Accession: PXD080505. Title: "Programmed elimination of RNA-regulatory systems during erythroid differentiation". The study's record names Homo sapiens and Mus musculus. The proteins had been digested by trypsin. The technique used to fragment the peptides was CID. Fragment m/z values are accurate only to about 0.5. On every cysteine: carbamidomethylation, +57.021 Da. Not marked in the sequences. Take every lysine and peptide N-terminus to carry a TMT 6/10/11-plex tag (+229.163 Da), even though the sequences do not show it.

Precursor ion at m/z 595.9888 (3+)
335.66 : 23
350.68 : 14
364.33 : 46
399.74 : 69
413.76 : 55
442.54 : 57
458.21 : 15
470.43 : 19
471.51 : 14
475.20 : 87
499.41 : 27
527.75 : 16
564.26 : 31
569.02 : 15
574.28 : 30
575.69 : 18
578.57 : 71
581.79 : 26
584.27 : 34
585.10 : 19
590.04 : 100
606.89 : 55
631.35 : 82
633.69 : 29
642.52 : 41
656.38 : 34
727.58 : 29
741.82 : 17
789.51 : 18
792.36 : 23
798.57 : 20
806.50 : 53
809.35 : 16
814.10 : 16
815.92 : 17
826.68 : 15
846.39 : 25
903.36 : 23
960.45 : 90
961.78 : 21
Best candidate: RGAGVGVGGGGTGVGGGER (prob. 99%)
Modifications: only the fixed ones
Molecular formula: C69[13C]4H125N26[15N]O25
Error: +0.1 ppm
Share of listed intensity explained: 68%
Bonds covered: 12 of 18
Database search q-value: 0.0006
Taxon: Mus musculus
Measured neutral mass: 1784.945 Da
Residues whose order the peaks leave open: R1-V5
Marked peaks: {"b5^2+": 335.66, "b6^2+": 364.33, "b7^2+": 413.76, "b8^2+": 442.54, "y5-NH3": 458.21, "y5": 475.20, "b10^2+": 499.41, "b11^2+": 527.75, "y6": 574.28, "b12^2+": 578.57, "parent-H2O^3+": 590.04, "b13^2+": 606.89, "y7": 631.35, "b14^2+": 656.38, "b6": 727.58, "b17^2+": 741.82, "y9": 789.51, "b18^2+": 806.50, "y10": 846.39, "y11": 903.36, "y12": 960.45}